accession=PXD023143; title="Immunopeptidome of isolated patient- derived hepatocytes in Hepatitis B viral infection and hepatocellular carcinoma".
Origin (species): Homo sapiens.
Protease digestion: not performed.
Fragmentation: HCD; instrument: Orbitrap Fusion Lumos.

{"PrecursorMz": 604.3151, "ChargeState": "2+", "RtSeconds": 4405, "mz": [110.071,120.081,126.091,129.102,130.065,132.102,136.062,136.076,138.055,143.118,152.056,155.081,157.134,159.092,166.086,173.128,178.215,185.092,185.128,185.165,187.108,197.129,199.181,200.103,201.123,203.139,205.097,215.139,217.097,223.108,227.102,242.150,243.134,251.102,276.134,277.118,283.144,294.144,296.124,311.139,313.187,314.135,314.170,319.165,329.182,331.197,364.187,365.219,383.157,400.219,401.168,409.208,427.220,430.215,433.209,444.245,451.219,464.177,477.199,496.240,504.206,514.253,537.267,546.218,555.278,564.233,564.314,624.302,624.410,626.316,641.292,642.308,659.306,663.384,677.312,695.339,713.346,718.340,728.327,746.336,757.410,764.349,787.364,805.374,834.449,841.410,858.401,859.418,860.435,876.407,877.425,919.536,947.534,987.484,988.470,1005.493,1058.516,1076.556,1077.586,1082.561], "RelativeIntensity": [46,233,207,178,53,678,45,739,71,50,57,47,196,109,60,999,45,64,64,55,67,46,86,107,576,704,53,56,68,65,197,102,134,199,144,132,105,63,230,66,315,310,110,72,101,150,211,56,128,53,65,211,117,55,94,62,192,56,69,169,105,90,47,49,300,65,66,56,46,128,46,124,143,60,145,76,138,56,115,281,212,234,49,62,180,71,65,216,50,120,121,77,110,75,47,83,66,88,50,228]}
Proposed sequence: SLYSPESIQAI
How sure: 99%
PTMs: none; Calculated mass: 1206.6132 Da; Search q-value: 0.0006; Protein: D-beta-hydroxybutyrate dehydrogenase, mitochondrial (BDH1, Q02338); Taxon: Homo sapiens; Order not shown by the fragments: S1-L2, P5-E6
Assigned peaks: 173.128 is a2 | 136.076 is immonium Y | 203.139 is y2 | 132.102 is y1 | 201.123 is b2 | 313.187 is y3-H2O | 314.135 is internal SPE | 555.278 is internal PESIQ | 746.336 is b7-H2O | 764.349 is b7 | 296.124 is internal SPE-H2O | 859.418 is b8-H2O | 757.410 is y7 | 364.187 is b3 | 251.102 is internal YS | 227.102 is internal PE | 451.219 is b4 | 331.197 is y3 | 677.312 is b6 | 659.306 is b6-H2O | 626.316 is internal PESIQA | 877.425 is b8 | 427.220 is internal PESI | 314.170 is y3-NH3 | 200.103 is internal QA | 242.150 is internal IQ | 329.182 is internal SIQ | 433.209 is b4-H2O | 1005.493 is b9 | 987.484 is b9-H2O | 477.199 is internal YSPE | 1058.516 is b10-H2O | 401.168 is internal SPES | 223.108 is internal YS-CO | 185.128 is y2-H2O | 185.092 is internal SP | 400.219 is internal SIQA | 988.470 is b9-NH3